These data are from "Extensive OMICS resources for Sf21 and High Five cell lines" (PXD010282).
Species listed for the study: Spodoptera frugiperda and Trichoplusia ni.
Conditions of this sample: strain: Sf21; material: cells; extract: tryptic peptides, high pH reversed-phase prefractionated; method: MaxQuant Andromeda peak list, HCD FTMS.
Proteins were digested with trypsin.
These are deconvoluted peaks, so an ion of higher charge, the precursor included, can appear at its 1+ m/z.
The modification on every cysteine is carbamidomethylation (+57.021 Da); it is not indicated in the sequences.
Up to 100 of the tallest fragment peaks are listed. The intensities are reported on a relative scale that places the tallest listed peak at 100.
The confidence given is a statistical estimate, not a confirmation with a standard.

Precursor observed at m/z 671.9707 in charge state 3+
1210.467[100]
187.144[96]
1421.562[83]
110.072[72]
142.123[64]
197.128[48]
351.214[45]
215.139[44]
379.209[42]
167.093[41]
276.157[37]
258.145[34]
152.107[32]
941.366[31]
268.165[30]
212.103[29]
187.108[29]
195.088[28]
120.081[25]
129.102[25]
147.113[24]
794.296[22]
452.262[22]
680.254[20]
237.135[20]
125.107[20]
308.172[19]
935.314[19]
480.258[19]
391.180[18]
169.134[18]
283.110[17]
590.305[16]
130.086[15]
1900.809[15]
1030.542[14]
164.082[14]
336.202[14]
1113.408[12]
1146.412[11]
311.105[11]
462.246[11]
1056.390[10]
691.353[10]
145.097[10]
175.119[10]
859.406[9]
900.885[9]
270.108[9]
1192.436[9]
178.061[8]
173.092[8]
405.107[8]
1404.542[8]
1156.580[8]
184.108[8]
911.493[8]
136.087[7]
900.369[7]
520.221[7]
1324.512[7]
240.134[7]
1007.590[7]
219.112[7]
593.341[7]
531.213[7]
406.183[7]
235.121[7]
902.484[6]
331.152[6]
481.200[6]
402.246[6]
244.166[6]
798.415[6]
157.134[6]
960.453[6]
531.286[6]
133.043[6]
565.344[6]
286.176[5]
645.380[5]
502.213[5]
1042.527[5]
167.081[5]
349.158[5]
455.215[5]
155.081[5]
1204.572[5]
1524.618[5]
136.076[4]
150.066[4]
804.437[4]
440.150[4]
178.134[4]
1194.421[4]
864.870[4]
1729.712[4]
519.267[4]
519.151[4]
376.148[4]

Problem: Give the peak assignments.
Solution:
- 147.113: y1
- 276.157: y2
- 391.180: y3
- 520.221: y4
- 680.254: y5
- 794.296: y6
- 941.366: y7
- 1056.390: y8
- 1113.408: y9
- 1210.467: y10
- 1324.512: y11
- 1421.562: y12
- 864.870: y15²⁺
- 1900.809: y17
- 215.139: b2
- 286.176: b3
- 593.341: b6
- 804.437: b8
- 129.102: y1-H2O
- 130.086: y1-NH3
- 258.145: y2-H2O
- 502.213: y4-H2O
- 1404.542: y12-NH3
- 197.128: b2-H2O
- 268.165: b3-H2O
- 187.144: a2
- 565.344: a6
- 145.097: internal TA-CO
- 155.081: internal PG
- 167.093: internal GH-CO
- 173.092: internal TA
- 184.108: internal PN-CO
- 195.088: internal GH
- 212.103: internal PN
- 270.108: internal PGD
- 308.172: internal LGH
- 379.209: internal ALGH
- 405.107: internal CED
- 406.183: internal GHPN
- 519.151: internal NCED
- 110.072: imm(H)
- 120.081: imm(F)
- 133.043: imm(C(cam))

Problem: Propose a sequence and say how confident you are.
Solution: LTALGHPNPGDFNCEDEK
ID confidence: almost certain, 99%

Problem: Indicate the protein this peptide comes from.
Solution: RNA transcription, translation and transport factor protein (LOC118263696, A0A2H1WSE1, Spodoptera frugiperda), residues 9 to 26.

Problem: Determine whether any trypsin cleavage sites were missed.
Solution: No missed sites.

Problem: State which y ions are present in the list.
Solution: y1, y2, y3, y4, y5, y6, y7, y8, y9, y10, y11, y12, y15 and y17.

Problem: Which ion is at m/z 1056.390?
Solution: Peak at m/z 1056.390, assigned y8: the last 8 residues (DFNCEDEK), charge 1+.